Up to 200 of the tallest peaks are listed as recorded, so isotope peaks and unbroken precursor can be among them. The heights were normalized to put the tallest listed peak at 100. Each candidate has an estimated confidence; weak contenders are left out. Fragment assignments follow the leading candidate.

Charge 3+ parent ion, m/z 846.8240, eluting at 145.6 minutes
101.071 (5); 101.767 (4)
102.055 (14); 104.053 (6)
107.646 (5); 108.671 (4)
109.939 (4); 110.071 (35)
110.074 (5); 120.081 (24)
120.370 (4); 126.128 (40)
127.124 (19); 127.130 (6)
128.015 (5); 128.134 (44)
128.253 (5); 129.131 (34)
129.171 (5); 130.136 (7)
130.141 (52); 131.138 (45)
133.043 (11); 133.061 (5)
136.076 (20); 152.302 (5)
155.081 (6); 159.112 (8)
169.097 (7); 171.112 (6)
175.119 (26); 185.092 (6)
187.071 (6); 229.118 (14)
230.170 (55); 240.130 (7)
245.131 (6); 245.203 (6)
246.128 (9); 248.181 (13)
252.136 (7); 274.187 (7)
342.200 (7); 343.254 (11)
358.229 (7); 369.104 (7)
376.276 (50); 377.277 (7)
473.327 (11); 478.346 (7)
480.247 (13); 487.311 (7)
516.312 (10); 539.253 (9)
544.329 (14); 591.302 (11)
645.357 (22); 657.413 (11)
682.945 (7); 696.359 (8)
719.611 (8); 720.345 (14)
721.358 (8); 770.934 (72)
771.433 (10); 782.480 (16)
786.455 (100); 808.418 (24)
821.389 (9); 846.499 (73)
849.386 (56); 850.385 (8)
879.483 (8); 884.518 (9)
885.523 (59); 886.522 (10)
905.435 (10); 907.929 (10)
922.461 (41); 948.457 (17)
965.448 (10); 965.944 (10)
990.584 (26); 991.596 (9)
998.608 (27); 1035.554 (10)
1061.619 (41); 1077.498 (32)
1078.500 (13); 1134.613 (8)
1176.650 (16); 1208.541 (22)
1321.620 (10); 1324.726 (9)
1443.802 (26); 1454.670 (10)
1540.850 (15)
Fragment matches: 175.119 (y1 +R) | 990.584 (y8) | 1061.619 (y9 +A) | 1176.650 (y10 +D) | 1443.802 (y13 +PGL) | 1540.850 (y14 +P) | 770.934 (y14^2) | 358.229 (b1 +(+229.16)-Q) | 544.329 (b3 +VS) | 657.413 (b4 +L) | 786.455 (b5 +E) | 885.523 (b6 +V) | 998.608 (b7 +I) | 252.136 (internal-PPG) | 342.200 (internal-LEV) | 480.247 (internal-PPGLD) | 101.071 (immonium Q) | 102.055 (immonium E) | 110.071 (immonium H) | 230.170 (whole tag) | 126.128 (reporter) | 127.124 (reporter) | 127.130 (reporter) | 128.134 (reporter) | 129.131 (reporter) | 130.136 (reporter) | 130.141 (reporter) | 131.138 (reporter) | 771.433 (y14^2 isotope) | 886.522 (b6 isotope) | 991.596 (y8 isotope)
Call: (+229.16)-QVSLEVIPPGLDAPQNLLHIR
Certainty: very high
Elemental formula: C112[13C]4H193N30[15N]O32
Theoretical neutral mass: 2537.4532 Da
Precursor error: -1.2 ppm
Intensity explained: 51%
Protein match: Glycosylated lysosomal membrane protein (GLMP, A0ABI7XEX1)
Protein's organism: Felis catus
Order not fixed by the main ion series: V2-S3, P9-L11, P14-I20

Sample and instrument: Taxon: Felis catus. The sample: material: kidney medulla. Cleavage enzyme: trypsin. Instrument used: Orbitrap Fusion Lumos.